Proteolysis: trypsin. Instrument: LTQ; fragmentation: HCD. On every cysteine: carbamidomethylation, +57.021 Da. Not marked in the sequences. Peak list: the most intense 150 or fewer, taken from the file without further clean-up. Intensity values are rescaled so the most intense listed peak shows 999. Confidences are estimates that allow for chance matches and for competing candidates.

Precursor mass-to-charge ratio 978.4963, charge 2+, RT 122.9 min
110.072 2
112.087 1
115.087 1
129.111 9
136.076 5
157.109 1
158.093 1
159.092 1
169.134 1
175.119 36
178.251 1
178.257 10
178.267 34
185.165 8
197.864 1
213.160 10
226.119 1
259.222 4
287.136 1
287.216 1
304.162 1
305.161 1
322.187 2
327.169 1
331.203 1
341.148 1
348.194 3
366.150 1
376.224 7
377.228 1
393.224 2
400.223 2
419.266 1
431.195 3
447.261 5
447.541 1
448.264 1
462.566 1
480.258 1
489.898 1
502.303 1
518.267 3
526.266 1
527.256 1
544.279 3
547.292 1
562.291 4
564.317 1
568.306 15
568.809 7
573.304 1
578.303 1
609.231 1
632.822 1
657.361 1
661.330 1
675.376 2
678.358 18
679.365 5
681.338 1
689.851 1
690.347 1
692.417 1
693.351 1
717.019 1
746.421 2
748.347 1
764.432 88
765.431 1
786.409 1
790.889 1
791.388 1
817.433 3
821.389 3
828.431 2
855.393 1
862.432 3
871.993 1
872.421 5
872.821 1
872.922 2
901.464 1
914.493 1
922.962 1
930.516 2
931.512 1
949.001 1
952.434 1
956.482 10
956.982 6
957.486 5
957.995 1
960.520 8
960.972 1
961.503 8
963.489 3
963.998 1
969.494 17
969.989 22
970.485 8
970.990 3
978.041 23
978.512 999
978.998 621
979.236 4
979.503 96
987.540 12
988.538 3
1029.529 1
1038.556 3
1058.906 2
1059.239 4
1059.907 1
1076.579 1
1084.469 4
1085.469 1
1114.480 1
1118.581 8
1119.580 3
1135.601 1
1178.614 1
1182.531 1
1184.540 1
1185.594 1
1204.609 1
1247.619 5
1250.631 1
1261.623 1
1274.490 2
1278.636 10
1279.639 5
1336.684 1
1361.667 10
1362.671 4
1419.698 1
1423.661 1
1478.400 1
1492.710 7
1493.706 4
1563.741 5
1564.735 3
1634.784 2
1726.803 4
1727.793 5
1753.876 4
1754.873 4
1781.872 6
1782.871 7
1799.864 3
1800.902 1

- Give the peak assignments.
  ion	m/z
y1	175.119
y2	322.187
y3	393.224
y4	480.258
y6	678.358
y10	1135.601
y10 2+	568.306
y11 2+	632.822
y12 2+	689.851
y14 2+	790.889
y15 2+	872.421
b2	213.160
b3	376.224
b4	447.261
b5	578.303
b7	821.389
b8	952.434
b11	1278.636
b16	1781.872
y1-H2O	157.109
y1-NH3	158.093
y2-NH3	305.161
y6-NH3	661.330
y7-NH3	817.433
y8-NH3	930.516
y9-NH3	987.540
y10-NH3	1118.581
y11-NH3	1247.619
y12-NH3	1361.667
y12-NH3 2+	681.338
y13-NH3	1492.710
y15-NH3	1726.803
a2	185.165
a4	419.266
a16	1753.876
prec-H2O 2+	969.494
prec-NH3 2+	969.989
YAM internal	366.150
EMGL internal	431.195
immonium R-NH3	112.087
immonium Y	136.076
b3 iso1	377.228
b4 iso1	448.264
y10 2+ iso1	568.809
y6 iso1	679.365
y12 2+ iso1	690.347
y14 2+ iso1	791.388
y15 2+ iso1	872.922
y8-NH3 iso1	931.512
prec-NH3 2+ iso1	970.485
prec-NH3 2+ iso2	970.990
y9-NH3 iso1	988.538
y10-NH3 iso1	1119.580
b11 iso1	1279.639
y12-NH3 iso1	1362.671
y13-NH3 iso1	1493.706
y15-NH3 iso1	1727.793
a16 iso1	1754.873
b16 iso1	1782.871

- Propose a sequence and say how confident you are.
  IVYAMNEMGLRPTSAFR (99%)

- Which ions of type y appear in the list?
  y1, y2, y3, y4, y6, y10, y11, y12, y14 and y15.

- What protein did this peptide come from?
  DNA topoisomerase 4 subunit A (parC, Q2KA34), residues 56 to 72.

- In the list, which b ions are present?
  b2, b3, b4, b5, b7, b8, b11 and b16.